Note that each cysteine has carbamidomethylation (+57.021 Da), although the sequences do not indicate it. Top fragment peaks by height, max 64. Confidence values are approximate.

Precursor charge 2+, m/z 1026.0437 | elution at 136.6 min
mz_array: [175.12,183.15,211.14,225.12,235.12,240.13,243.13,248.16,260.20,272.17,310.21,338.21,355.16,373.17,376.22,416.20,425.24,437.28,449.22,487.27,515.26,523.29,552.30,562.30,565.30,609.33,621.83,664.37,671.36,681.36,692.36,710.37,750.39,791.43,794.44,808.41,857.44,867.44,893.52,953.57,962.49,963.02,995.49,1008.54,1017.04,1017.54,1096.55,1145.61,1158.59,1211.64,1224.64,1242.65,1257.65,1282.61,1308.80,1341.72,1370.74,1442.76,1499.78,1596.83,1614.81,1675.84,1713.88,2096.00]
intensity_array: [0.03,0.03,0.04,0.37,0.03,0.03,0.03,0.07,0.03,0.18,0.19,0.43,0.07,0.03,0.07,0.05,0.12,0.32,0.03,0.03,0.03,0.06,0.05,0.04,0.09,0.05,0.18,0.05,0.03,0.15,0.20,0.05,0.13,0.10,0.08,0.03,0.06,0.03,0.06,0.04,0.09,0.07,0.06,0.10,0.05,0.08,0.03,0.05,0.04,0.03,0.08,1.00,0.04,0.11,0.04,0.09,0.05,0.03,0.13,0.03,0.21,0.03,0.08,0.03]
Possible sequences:
* [Formyl]-VPIVDGTVPHDVIGTFGATK (confidence 0.85)
Modified residues: formylation on the N-terminus
Chemical formula: C93H147N23O29
Theoretical neutral mass: 2050.0735 Da
Precursor error: -0.3 ppm
Intensity explained: 79%
Bonds covered: 14 of 19
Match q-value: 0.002
Taxon: Aquifex aeolicus
Observed mass: 2050.073 Da
Fragment matches:
  183.15 int PI-CO
  211.14 int PI
  225.12 b2
  235.12 int PH
  248.16 y2
  310.21 a3
  338.21 b3
  373.17 int VDGT
  376.22 y4
  425.24 int PIVD
  437.28 b4
  449.22 int VPHD
  523.29 y5
  552.30 b5
  562.30 int PHDVI
  609.33 b6
  621.83 y12++
  671.36 y13++
  681.36 y7
  692.36 b7-H2O
  710.37 b7
  750.39 y15++
  791.43 b8-H2O
  794.44 y8
  857.44 y17++
  893.52 y9
  1008.54 y10
  1017.04 prec-H2O++
  1017.54 prec-NH3++
  1158.59 b11
  1224.64 y12-H2O
  1242.65 y12
  1257.65 b12
  1341.72 y13
  1370.74 b13
  1442.76 y14
  1499.78 y15
  1614.81 y16
  1713.88 y17

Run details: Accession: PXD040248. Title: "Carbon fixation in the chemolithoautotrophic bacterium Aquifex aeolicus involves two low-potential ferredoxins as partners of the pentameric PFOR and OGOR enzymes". The sample material stems from Aquifex aeolicus. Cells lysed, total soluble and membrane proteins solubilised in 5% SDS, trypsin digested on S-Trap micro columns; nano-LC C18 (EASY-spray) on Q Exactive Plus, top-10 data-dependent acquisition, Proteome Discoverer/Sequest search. The sample: strain: VF5; material: cells; medium: SME mineral medium with thiosulfate under H2/CO2; time: late exponential phase; extract: total protein extract (5% SDS), S-Trap digestion. Digestion: trypsin. The data were collected using HCD fragmentation.